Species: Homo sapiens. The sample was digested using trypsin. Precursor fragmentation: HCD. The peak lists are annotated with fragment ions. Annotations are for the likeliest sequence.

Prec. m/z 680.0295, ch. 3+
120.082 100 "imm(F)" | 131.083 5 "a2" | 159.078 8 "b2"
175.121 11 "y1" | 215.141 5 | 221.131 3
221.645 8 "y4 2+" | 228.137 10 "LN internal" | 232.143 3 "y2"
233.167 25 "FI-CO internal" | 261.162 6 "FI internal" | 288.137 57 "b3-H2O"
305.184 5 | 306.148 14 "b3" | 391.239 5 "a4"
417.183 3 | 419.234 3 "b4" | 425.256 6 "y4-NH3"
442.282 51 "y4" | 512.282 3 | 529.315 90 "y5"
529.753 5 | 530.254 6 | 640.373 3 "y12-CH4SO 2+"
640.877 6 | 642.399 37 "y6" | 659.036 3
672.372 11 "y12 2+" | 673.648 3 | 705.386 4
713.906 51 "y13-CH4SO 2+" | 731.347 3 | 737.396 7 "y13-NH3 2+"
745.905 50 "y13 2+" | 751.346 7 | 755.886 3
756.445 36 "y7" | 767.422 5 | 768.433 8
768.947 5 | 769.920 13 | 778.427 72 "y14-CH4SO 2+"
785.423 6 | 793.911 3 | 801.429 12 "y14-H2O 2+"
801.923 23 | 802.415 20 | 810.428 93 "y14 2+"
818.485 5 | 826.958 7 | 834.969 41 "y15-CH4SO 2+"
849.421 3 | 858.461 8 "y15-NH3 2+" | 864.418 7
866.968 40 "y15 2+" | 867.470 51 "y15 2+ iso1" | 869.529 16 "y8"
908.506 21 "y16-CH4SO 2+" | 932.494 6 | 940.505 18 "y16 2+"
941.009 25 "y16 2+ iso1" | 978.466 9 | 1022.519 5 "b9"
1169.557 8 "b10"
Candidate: GTFIEFRNGM[+15.9949]LNISPIGR, high
PTMs: oxidation on M10
Precursor error: +9.8 ppm
Residues whose order the peaks leave open: G1-T2, R7-G9, P15-I16